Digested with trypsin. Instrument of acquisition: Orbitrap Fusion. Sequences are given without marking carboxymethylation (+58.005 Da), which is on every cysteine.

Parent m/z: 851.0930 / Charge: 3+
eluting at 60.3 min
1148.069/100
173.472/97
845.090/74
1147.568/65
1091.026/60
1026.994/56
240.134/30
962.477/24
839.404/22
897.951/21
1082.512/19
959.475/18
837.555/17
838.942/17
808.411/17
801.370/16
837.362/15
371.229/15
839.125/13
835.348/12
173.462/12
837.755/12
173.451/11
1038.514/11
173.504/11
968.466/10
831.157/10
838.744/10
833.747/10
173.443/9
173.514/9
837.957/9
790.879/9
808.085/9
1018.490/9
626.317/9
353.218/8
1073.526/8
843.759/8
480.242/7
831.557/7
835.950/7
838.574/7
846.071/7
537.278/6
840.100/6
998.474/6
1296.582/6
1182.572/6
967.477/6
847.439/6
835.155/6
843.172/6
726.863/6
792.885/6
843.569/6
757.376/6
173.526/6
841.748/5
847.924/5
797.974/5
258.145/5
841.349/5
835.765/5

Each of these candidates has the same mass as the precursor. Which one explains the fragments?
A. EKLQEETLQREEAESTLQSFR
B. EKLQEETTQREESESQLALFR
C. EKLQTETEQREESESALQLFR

EKLQEETLQREEAESTLQSFR, option A. b and y ions matched to peaks: 16 for A, 11 for B and 7 for C.

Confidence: 0.99
Assigned peaks: 240.13: b2-H2O, 258.15: b2, 353.22: b3-H2O, 371.23: b3, 537.28: y4, 726.86: y12++, 757.38: b6, 790.88: y13++, 792.89: b13++, 845.09: parent-H2O+++, 847.44: y14++, 897.95: y15++, 962.48: y16++, 967.48: y8, 1018.49: y17-NH3++, 1026.99: y17++, 1038.51: y9, 1082.51: y18-NH3++, 1091.03: y18++, 1147.57: y19++, 1148.07: y19++ isotope, 1296.58: y11